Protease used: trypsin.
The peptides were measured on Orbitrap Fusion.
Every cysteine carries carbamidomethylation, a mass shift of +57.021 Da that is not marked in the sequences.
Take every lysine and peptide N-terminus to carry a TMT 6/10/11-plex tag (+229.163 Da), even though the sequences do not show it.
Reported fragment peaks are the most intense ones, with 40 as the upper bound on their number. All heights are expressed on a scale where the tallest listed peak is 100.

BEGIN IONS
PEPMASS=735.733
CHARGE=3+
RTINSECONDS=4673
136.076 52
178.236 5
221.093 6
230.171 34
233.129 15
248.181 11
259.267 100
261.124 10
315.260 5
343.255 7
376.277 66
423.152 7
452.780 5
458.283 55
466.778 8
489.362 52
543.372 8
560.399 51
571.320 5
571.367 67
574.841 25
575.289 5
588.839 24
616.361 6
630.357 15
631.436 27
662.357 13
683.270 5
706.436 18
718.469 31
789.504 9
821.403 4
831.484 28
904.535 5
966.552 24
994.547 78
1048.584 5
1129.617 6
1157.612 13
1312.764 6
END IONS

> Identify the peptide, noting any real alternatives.
LDIYPYYGSDASAAIK 99%

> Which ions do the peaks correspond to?
b6 994.547
b3 571.367
y1 376.277
b2 458.283
y2 489.362
immonium Y 136.076
y3 560.399
cleaved tag 230.171
y5 718.469
b5 831.484
y4 631.436
a6 966.552
YP-CO internal 233.129
b7 1157.612
YP internal 261.124
y6 789.504
a3 543.372
b1 343.255
YGSD internal 423.152
YG internal 221.093
a7 1129.617
y9 1048.584
y7 904.535
PYYGSD internal 683.270
a1 315.260

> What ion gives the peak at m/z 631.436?
m/z 631.436 represents y4, namely the last 4 residues (AAIK), charge 1+.

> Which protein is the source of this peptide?
Putative aminopeptidase YhfE (yhfE, O07603), residues 287 to 302.

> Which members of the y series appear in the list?
y1, y2, y3, y4, y5, y6, y7 and y9.

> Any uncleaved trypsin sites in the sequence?
No.